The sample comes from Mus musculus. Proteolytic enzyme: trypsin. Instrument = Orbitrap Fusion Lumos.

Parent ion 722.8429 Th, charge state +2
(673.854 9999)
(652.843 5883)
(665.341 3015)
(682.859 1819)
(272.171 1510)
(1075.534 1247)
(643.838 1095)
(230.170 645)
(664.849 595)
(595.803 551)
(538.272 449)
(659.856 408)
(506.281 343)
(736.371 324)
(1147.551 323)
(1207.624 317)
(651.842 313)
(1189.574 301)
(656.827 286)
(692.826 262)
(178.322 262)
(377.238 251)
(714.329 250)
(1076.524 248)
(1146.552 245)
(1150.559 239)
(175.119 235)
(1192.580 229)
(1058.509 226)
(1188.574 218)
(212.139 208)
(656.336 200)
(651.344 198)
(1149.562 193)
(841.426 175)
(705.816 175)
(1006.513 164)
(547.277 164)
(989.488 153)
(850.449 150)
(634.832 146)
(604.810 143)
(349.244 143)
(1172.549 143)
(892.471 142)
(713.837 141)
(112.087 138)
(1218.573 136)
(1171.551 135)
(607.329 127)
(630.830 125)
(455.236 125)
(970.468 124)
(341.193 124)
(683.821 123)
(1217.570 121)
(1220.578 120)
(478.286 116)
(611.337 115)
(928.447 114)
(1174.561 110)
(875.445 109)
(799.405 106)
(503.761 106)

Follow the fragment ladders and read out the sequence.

Converting the precursor at m/z 722.8429 (2+) to neutral mass gives 1443.671 Da.

b series, N-terminal residue first, counted from a proton (1.007):
b1 377.238: +376.231 = F with the terminal +229.16
b2 506.281: +129.043 = E
b3 607.329: +101.048 = T
b4 736.371: +129.042 = E
b5 892.471: +156.100 = R
b6 1006.513: +114.042 = N
From the last b ion to the whole peptide (MH+ - H2O): 420.15 = a gap that this step does not resolve

What the steps support is (+229.16)-FETERN[gap 420.15]; they leave the rest open.

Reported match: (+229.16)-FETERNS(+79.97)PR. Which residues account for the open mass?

S(+79.97)PR accounts for the 420.15 gap (calc. 420.152).
Peptide mass: 1443.671 Da (calculated).

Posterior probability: 99%
Annotation:
immonium R-NH3: 112.09
y_1: 175.12
cleaved tag: 230.17
y_2: 272.17
y_3-H3PO4: 341.19
a_1: 349.24
b_1: 377.24
y_4-H3PO4: 455.24
a_2: 478.29
b_6 2+: 503.76
b_2: 506.28
b_7-H3PO4 2+: 538.27
b_3: 607.33
y_5-H3PO4: 611.34
prec-H3PO4 2+: 673.85
prec-H2O 2+: 713.84
prec-NH3 2+: 714.33
b_4: 736.37
y_7-H3PO4: 841.43
b_5-NH3: 875.45
b_5: 892.47
y_8-H3PO4: 970.47
b_6-NH3: 989.49
b_6: 1006.51
b_7-H3PO4: 1075.53